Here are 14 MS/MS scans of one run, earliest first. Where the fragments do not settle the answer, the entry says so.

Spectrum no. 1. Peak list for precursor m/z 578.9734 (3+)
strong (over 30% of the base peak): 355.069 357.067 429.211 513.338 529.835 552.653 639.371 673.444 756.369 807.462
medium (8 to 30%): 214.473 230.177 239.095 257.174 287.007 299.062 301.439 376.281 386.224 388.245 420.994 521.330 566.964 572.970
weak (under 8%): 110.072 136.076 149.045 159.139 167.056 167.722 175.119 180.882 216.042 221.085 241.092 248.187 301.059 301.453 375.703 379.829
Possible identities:
1. (+229.16)-TGPPGPAATY(+79.97)HK(+229.16), secure
Calculated mass: 1733.8908 Da; Explained intensity: 43%
Matched peaks: 639.371 is b5; 807.462 is b7; 756.369 is y3; 513.338 is y2; 429.211 is y4^2; 572.970 is p-H2O^3; 388.245 is b2; 376.281 is y1; 257.174 is y2^2; 110.072 is imm. H; 136.076 is imm. Y; 216.042 is imm. Y(ph)

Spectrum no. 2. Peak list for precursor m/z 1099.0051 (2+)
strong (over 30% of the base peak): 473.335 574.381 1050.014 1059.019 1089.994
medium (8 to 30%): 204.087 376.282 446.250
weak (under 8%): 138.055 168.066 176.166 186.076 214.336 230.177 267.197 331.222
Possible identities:
1. (+229.16)-TDSC(+57.02)SSAQAQY(+79.97)DTPK(+229.16), outside chance
2. (+229.16)-TDSC(+57.02)S(+79.97)SAQAQYDTPK(+229.16), outside chance
3. (+229.16)-TDSC(+57.02)SS(+79.97)AQAQYDTPK(+229.16), outside chance
4. (+229.16)-TDS(+79.97)C(+57.02)SSAQAQYDTPK(+229.16), outside chance
Matched peaks, assuming the first: 1050.014 is p-H3PO4^2; 574.381 is y3; 473.335 is y2; 446.250 is b2; 376.282 is y1; 331.222 is b1

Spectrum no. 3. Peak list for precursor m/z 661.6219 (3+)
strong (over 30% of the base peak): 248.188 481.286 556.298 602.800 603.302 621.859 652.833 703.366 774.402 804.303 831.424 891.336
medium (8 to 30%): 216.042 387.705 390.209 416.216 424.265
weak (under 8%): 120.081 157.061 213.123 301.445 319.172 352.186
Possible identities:
1. (+229.16)-NPDFAGSSSSGNY(+79.97)AGSR, secure
Calculated mass: 1981.8370 Da; Explained intensity: 51%
Matched peaks: 703.366 is b4; 804.303 is y7; 831.424 is b6; 891.336 is y8; 556.298 is b3; 774.402 is b5; 390.209 is y4; 216.042 is imm. Y(ph); 319.172 is y3; 120.081 is imm. F

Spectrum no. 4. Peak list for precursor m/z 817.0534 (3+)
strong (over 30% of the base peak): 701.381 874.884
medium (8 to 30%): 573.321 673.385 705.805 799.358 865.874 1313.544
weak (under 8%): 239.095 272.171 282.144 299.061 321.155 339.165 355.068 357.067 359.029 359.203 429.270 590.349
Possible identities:
1. (+229.16)-AGASGQPPSGPPGTGNEY(+79.97)GVSPR, probable
Calculated mass: 2448.1274 Da; Explained intensity: 88%
Matched peaks: 701.381 is b6; 874.884 is y17^2; 1313.544 is y12; 673.385 is a6; 705.805 is y13^2; 573.321 is b5; 865.874 is y17-H2O^2; 359.203 is y3; 429.270 is b3; 339.165 is int PPSG; 272.171 is y2; 282.144 is int PPS

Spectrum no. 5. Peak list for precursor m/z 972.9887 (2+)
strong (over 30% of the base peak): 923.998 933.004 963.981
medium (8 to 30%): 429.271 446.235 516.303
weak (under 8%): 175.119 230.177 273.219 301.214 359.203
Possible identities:
1. (+229.16)-AQSPSY(+79.97)VISTGVSPSR, favoured
2. (+229.16)-AQSPS(+79.97)YVISTGVSPSR, outside chance
Matched peaks, assuming the first: 963.981 is p-H2O^2; 923.998 is p-H3PO4^2; 429.271 is b2; 516.303 is b3; 446.235 is y4; 359.203 is y3; 175.119 is y1

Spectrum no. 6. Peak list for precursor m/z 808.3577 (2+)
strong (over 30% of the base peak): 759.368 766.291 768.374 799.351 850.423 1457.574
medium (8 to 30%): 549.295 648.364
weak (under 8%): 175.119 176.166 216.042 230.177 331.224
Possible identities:
1. (+229.16)-TMSVSDFNY(+79.97)SR, secure
Calculated mass: 1614.6952 Da; Explained intensity: 68%
Matched peaks: 799.351 is p-H2O^2; 850.423 is b6; 766.291 is y5; 759.368 is p-H3PO4^2; 648.364 is b4; 549.295 is b3; 331.224 is b1; 175.119 is y1; 216.042 is imm. Y(ph)

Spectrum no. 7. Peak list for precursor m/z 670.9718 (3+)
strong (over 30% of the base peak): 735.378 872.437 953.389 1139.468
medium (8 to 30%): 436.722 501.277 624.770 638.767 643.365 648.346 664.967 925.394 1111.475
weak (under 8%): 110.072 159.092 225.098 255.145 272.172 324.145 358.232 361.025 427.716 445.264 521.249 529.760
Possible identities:
1. (+229.16)-Y(+79.97)TYSEWHSFTQPR, favoured
2. (+229.16)-YTY(+79.97)SEWHSFTQPR, outside chance
Matched peaks, assuming the first: 735.378 is y6; 953.389 is b5; 1139.468 is b6; 872.437 is y7; 648.346 is y5; 1111.475 is a6; 925.394 is a5; 664.967 is p-H2O^3; 436.722 is y7^2; 638.767 is b7^2; 501.277 is y4; 529.760 is y8^2; 110.072 is imm. H; 159.092 is imm. W; 427.716 is y7-H2O^2; 272.172 is y2; 521.249 is y8-NH3^2; 255.145 is y2-NH3; 324.145 is int WH; 225.098 is int HS

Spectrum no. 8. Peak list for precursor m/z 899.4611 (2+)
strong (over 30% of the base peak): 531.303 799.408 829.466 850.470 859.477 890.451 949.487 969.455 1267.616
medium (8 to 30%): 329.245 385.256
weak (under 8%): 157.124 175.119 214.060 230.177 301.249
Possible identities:
1. (+229.16)-VSDAVQPNNY(+79.97)LIR, probable
Calculated mass: 1796.9025 Da; Explained intensity: 65%
Matched peaks: 890.451 is p-H2O^2; 850.470 is p-H3PO4^2; 969.455 is y7; 1267.616 is y10; 829.466 is b6; 531.303 is b3; 329.245 is b1; 175.119 is y1; 301.249 is a1

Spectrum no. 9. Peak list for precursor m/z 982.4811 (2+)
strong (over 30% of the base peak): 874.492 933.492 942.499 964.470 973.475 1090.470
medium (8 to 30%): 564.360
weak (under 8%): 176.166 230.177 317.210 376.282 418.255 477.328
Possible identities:
1. (+229.16)-STTNY(+79.97)VDFYSTK(+229.16), probable
Calculated mass: 1962.9382 Da; Explained intensity: 62%
Matched peaks: 973.475 is p-H2O^2; 933.492 is p-H3PO4^2; 874.492 is y5; 1090.470 is b7; 564.360 is y3; 376.282 is y1; 477.328 is y2; 418.255 is b2; 317.210 is b1

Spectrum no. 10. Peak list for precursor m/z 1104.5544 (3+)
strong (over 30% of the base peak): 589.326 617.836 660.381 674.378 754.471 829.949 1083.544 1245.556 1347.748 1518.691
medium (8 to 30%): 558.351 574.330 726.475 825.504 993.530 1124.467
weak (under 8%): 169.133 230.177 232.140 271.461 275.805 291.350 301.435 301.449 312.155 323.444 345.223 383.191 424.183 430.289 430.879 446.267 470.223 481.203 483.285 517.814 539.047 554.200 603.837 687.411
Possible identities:
1. (+229.16)-TVQPVAM(+15.99)GPDGLPVDASSVSNNY(+79.97)IQTLGR, probable
Calculated mass: 3310.6108 Da; Explained intensity: 46%
Matched peaks: 1245.556 is y10; 1347.748 is b12-CH4SO; 1518.691 is y13; 754.471 is b5; 825.504 is b6; 558.351 is b3; 574.330 is y5; 726.475 is a5; 446.267 is y4; 687.411 is y6; 232.140 is y2; 430.289 is b2; 470.223 is int PVDAS; 383.191 is int PDGL; 312.155 is int PVD; 345.223 is y3

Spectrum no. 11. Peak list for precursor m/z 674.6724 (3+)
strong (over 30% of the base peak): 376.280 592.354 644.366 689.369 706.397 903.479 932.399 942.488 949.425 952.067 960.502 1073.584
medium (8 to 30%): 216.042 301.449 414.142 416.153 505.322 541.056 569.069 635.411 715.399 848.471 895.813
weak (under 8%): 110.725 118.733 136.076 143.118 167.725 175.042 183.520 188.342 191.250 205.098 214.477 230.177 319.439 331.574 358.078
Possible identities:
1. (+229.16)-WIDATSGIY(+79.97)NSEK(+229.16), secure
Calculated mass: 2020.9913 Da; Explained intensity: 78%
Matched peaks: 960.502 is b7; 1073.584 is b8; 949.425 is y5; 706.397 is y4; 932.399 is y5-NH3; 903.479 is b6; 644.366 is b3; 942.488 is b7-H2O; 592.354 is y3; 689.369 is y4-NH3; 376.280 is y1; 505.322 is y2; 715.399 is b4; 414.142 is int GIY(+79.97); 216.042 is imm. Y(ph); 136.076 is imm. Y

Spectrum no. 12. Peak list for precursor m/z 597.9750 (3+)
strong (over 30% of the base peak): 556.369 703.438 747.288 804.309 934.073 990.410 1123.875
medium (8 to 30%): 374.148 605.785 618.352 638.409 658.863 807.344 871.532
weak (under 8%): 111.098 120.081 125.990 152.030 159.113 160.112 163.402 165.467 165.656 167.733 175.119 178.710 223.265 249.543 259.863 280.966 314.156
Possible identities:
1. (+229.16)-IVNFVSVGPTY(+79.97)MR, secure
Calculated mass: 1790.8993 Da; Explained intensity: 57%
Matched peaks: 703.438 is b4; 804.309 is y6; 556.369 is b3; 990.410 is y8; 747.288 is y5; 374.148 is y5^2; 120.081 is imm. F; 175.119 is y1

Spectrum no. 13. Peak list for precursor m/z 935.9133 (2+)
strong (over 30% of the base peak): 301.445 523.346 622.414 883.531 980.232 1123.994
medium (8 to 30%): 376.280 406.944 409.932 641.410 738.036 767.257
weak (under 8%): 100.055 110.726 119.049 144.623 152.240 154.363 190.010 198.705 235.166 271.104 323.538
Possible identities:
1. (+42.01)-GNGTEEDY(+79.97)NFVFK(+229.16), probable
2. (+42.01)-GNGT(+79.97)EEDYNFVFK(+229.16), outside chance
Calculated mass: 1869.8025 Da; Explained intensity: 32%
Matched peaks, assuming the first: 622.414 is y3; 523.346 is y2; 883.531 is y5; 376.280 is y1; 271.104 is b3

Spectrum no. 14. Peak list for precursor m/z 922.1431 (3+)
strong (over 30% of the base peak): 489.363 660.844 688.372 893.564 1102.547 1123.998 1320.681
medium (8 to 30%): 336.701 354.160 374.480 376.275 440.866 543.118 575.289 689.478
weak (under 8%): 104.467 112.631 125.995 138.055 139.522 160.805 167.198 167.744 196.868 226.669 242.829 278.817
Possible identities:
1. (+229.16)-ESEIPTSEIQTPSY(+79.97)GFSLLK(+229.16), probable
Calculated mass: 2763.4025 Da; Explained intensity: 76%
Matched peaks: 688.372 is b4; 1320.681 is y9; 1102.547 is b8; 660.844 is y9^2; 893.564 is y6; 489.363 is y2; 689.478 is y4; 575.289 is b3; 376.275 is y1

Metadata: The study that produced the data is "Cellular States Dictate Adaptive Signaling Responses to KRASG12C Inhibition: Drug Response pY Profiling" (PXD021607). This one is from Homo sapiens. The study asks how KRAS G12C mutant lung cancer cell lines adapt their signaling after short-term treatment with the covalent KRAS G12C inhibitor ARS-1620. Phosphotyrosine peptides from untreated and treated cell lines were enriched, TMT-multiplexed and profiled to compare signaling between epithelial and mesenchymal subtypes. Recorded for this sample: material: KRAS G12C lung cancer cell lines; genotype: KRAS G12C; extract: phosphotyrosine peptide enrichment (anti-pY-1000 and IMAC). Digestion: trypsin. The instrument used was Q Exactive.